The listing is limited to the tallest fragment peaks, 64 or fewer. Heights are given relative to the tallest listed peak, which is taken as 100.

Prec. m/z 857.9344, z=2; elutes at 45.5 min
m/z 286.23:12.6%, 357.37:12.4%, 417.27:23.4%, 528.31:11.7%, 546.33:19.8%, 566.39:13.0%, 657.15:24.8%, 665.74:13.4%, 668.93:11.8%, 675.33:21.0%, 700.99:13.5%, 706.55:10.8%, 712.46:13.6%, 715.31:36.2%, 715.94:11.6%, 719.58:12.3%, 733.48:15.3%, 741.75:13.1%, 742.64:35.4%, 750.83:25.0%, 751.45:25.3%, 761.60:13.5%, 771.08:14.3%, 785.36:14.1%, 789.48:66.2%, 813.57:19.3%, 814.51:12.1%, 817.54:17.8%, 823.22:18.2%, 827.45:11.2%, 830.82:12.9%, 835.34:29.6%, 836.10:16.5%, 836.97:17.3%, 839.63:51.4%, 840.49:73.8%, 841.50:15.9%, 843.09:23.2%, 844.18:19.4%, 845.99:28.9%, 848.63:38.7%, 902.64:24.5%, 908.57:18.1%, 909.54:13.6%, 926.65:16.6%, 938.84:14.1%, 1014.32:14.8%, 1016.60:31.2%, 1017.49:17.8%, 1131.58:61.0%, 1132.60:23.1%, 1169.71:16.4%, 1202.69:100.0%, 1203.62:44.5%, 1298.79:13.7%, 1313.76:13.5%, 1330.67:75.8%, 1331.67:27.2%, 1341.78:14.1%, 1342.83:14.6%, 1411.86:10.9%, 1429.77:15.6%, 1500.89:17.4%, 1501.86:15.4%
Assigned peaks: 417.27: y3, 546.33: y4, 675.33: y5, 789.48: y6, 902.64: y7, 1016.60: y8, 1131.58: y9, 1202.69: y10, 1330.67: y11, 1429.77: y12, 715.31: y12^2, 1500.89: y13, 286.23: b3, 813.57: b8, 926.65: b9, 1169.71: b11, 1298.79: b12, 1411.86: b13, 528.31: y4-H2O, 566.39: b6-H2O, 908.57: b9-H2O, 357.37: a4, 848.63: prec-H2O^2, 814.51: b8+i, 1017.49: y8+i, 1132.60: y9+i, 1203.62: y10+i, 1331.67: y11+i, 1501.86: y13+i
Best hit: TIAVQADNLNEELER [99%]
Modified residues: none | Calculated mass: 1713.8533 Da | Precursor mass error: +0.5 ppm | Explained intensity: 54% | Backbone bonds with an ion: 12 of 14 | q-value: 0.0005 | Neutral mass: 1713.854 Da

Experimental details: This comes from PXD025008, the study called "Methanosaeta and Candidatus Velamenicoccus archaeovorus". Sample details: run type: fraction series; organism: Methanosaeta and Candidatus Velamenicoccus archaeovorus (enrichment culture); material: cells; medium: methanogenic medium with limonene as carbon source; fraction: gel slice 02. Proteolytic enzyme: trypsin. Spectra were recorded on LTQ Orbitrap Velos using CID fragmentation. The fragment scans are low resolution (about ±0.5 m/z).